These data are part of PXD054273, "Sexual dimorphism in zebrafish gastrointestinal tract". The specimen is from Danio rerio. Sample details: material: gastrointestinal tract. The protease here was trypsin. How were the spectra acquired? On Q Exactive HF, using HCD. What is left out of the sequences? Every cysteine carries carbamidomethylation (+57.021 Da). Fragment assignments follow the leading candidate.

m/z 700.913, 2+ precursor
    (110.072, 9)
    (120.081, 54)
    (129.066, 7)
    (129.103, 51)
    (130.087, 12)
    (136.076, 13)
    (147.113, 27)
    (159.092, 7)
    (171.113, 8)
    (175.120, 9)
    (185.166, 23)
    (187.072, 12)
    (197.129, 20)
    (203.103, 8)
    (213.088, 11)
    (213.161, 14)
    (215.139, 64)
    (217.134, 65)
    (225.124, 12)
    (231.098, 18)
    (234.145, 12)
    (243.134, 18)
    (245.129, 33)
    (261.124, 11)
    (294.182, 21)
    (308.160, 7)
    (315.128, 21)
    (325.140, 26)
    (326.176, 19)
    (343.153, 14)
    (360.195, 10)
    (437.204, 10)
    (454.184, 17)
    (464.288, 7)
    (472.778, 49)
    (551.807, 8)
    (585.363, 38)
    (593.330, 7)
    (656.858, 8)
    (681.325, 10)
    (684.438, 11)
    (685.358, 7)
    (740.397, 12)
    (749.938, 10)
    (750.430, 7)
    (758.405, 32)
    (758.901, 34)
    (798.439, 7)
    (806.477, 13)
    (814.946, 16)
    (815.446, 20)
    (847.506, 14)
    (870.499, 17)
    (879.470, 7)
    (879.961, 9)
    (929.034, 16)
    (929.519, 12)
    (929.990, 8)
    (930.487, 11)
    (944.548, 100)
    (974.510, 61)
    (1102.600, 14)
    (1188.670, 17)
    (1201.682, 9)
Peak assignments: 120.081 immonium F | 129.103 y1-18 | 130.087 y1-17 | 136.076 immonium Y | 147.113 y1 | 185.166 a2 | 213.161 b2 | 360.195 PYV internal | 472.778 y8^2+ | 585.363 y5 | 685.358 PYVPDL internal | 944.548 y8 | 1188.670 y10
Likeliest peptide: VLPFPYVPDLLK - 0.99
PTMs: none | Calculated mass: 1399.8115 Da | Explained intensity: 33% | Cleavages seen: 4 of 11 | Source protein: WD repeat-containing protein 3 isoform X1 (wdr3, A0AC58GD80) | Species: Danio rerio | Measured neutral mass: 1399.811 Da | Specificity: one end was not made by the enzyme